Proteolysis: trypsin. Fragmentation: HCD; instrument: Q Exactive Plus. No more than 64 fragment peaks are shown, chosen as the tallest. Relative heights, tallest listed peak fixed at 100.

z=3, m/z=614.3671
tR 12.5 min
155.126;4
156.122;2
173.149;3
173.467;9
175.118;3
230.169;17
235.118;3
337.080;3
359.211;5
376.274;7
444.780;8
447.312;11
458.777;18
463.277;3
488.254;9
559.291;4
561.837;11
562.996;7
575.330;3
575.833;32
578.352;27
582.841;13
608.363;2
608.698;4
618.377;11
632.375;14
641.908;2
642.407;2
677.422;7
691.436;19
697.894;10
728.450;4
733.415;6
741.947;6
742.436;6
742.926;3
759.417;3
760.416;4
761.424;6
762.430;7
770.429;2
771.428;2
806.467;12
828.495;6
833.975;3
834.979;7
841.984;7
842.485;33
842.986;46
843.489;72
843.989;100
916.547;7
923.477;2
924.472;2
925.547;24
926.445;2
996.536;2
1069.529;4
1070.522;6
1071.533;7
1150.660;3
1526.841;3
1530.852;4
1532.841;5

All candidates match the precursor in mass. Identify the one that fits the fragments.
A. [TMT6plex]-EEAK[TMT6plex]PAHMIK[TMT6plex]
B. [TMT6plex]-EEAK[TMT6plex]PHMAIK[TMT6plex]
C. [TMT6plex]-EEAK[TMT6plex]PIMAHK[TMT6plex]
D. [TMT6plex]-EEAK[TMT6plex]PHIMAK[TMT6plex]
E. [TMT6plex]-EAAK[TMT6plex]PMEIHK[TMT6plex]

D; [TMT6plex]-EEAK[TMT6plex]PHIMAK[TMT6plex]. The b and y ions that match come to 13 for A, 16 for B, 13 for C, 20 for D and 4 for E.

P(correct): 99%
Matched peaks: 230.169 [cleaved tag] | 359.211 [b1] | 376.274 [y1] | 447.312 [y2] | 458.777 [b4++] | 463.277 [y6++] | 488.254 [b2] | 559.291 [b3] | 575.833 [b6++] | 578.352 [y3] | 608.363 [precursor-H2O+++] | 608.698 [precursor-H2O+++ M+1] | 632.375 [b7++] | 641.908 [y7++] | 642.407 [y7++ M+1] | 677.422 [y8++] | 691.436 [y4] | 697.894 [b8++] | 733.415 [b9++] | 741.947 [y9++] | 828.495 [y5] | 916.547 [b4] | 925.547 [y6] | 1150.660 [b6]